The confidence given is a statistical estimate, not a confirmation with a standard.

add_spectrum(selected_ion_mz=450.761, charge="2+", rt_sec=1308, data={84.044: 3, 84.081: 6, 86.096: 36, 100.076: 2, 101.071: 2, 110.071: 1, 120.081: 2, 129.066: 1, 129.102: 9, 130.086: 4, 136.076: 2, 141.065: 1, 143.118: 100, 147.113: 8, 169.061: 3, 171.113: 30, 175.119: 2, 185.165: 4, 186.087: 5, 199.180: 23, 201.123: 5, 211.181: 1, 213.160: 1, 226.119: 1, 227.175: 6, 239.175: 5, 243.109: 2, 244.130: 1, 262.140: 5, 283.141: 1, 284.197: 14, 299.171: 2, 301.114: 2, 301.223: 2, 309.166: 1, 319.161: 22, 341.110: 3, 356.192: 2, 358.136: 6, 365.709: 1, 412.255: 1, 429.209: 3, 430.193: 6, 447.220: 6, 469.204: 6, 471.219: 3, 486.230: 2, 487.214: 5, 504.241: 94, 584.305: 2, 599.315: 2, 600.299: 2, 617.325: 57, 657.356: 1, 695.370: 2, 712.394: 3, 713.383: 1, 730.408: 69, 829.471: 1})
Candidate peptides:
1. AVLIGQGDK (very strong, 99%)
Modifications: none
Chemical formula: C39H69N11O13
Calculated monoisotopic mass: 899.5076 Da
Explained intensity: 92%
Backbone bonds with an ion: 8 of 8
Source protein: NAD(P)-binding domain-containing protein (KIW84_022209, A0A9D4YBX7)
Residues: 265-273
Protein's organism: Pisum sativum
Observed mass: 899.507 Da
Stretches of unproven order: none
Assigned peaks:
  147.113 y1
  262.140 y2
  319.161 y3
  447.220 y4
  504.241 y5
  617.325 y6
  309.166 y6++
  730.408 y7
  365.709 y7++
  829.471 y8
  171.113 b2
  284.197 b3
  129.102 y1-H2O
  130.086 y1-NH3
  244.130 y2-H2O
  429.209 y4-H2O
  430.193 y4-NH3
  486.230 y5-H2O
  487.214 y5-NH3
  599.315 y6-H2O
  600.299 y6-NH3
  712.394 y7-H2O
  713.383 y7-NH3
  143.118 a2
  185.165 internal-VL-CO
  186.087 internal-GQ
  199.180 internal-LI-CO
  213.160 internal-VL
  227.175 internal-LI
  243.109 internal-GQG
  299.171 internal-IGQ
  301.114 internal-QGD
  356.192 internal-IGQG
  358.136 internal-GQGD
  412.255 internal-LIGQ
  84.044 Imm-Q-NH3
  84.081 Imm-K-NH3
  86.096 Imm-L/I
  101.071 Imm-Q

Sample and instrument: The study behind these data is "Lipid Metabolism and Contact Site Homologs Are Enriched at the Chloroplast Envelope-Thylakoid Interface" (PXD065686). organism=Lathyrus oleraceus. Conditions of this sample: material: chloroplast membrane fraction; extract: sucrose gradient membrane fraction, in-gel tryptic digest. The proteins had been digested by trypsin. Spectra from Orbitrap Eclipse.